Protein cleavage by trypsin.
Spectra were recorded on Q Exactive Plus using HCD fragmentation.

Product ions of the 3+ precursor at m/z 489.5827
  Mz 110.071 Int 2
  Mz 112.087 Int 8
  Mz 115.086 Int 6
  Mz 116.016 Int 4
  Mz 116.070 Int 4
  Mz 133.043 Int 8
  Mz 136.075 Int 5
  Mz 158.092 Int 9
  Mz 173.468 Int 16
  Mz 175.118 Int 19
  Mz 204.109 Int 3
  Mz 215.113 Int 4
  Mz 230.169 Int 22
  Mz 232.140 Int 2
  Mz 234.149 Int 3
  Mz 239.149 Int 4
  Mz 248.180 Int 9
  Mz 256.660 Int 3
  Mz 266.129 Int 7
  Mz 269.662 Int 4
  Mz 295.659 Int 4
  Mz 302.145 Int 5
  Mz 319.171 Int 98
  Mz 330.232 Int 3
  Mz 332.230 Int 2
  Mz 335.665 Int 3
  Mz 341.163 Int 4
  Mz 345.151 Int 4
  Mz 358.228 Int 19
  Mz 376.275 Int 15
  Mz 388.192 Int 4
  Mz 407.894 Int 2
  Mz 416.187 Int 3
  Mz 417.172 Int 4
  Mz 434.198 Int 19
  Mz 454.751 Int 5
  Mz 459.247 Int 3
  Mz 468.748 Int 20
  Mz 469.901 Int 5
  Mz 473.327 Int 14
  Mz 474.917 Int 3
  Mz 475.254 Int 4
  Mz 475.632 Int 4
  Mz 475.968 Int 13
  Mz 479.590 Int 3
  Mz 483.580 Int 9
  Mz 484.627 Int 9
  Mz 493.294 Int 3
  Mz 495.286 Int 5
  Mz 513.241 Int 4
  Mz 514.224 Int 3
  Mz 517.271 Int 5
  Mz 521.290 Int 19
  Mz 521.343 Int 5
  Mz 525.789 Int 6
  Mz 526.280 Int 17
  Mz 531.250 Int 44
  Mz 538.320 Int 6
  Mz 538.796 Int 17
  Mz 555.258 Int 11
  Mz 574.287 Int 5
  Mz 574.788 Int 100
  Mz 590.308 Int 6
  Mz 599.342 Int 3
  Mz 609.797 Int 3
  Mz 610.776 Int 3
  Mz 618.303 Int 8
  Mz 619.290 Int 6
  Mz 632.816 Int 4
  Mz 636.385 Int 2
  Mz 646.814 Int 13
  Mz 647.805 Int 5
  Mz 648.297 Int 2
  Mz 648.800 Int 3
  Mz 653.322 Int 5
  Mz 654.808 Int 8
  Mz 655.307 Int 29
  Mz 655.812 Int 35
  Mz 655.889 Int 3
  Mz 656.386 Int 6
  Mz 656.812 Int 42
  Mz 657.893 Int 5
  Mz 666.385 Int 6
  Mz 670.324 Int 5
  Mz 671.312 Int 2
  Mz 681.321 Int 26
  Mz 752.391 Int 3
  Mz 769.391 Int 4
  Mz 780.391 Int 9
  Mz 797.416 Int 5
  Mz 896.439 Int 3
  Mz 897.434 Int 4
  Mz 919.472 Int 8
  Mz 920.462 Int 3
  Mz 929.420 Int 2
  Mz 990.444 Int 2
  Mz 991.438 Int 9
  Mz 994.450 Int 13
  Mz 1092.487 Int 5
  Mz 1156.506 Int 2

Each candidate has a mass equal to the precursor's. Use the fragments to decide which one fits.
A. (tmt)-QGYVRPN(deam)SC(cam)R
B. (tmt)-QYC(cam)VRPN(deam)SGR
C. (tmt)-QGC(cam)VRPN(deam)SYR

Selected: B, (tmt)-QYC(cam)VRPN(deam)SGR. How many b and y ions match? 4 for A, 16 for B and 4 for C.

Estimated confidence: almost certain
Ions assigned: y1 at 175.118, y2 at 232.140, y3 at 319.171, y4 at 434.198, y5 at 531.250, y5^2+ at 266.129, y9^2+ at 555.258, b1 at 358.228, b2 at 521.290, b3 at 681.321, b4 at 780.391, b5^2+ at 468.748, b6^2+ at 517.271, b7^2+ at 574.788, b8^2+ at 618.303, b9^2+ at 646.814, y1-17 at 158.092, y2-17 at 215.113, y3-17 at 302.145, y4-18 at 416.187, y4-17 at 417.172, y5-18 at 513.241, y5-17 at 514.224, y6-17 at 670.324, y6-17^2+ at 335.665, y7-17 at 769.391, y8-17 at 929.420, y9-17 at 1092.487, a1 at 330.232, a2 at 493.294, a3 at 653.322, a4 at 752.391, precursor-18^3+ at 483.580, immonium R-17 at 112.087, immonium C(cam) at 133.043, immonium Y at 136.075, cleaved tag at 230.169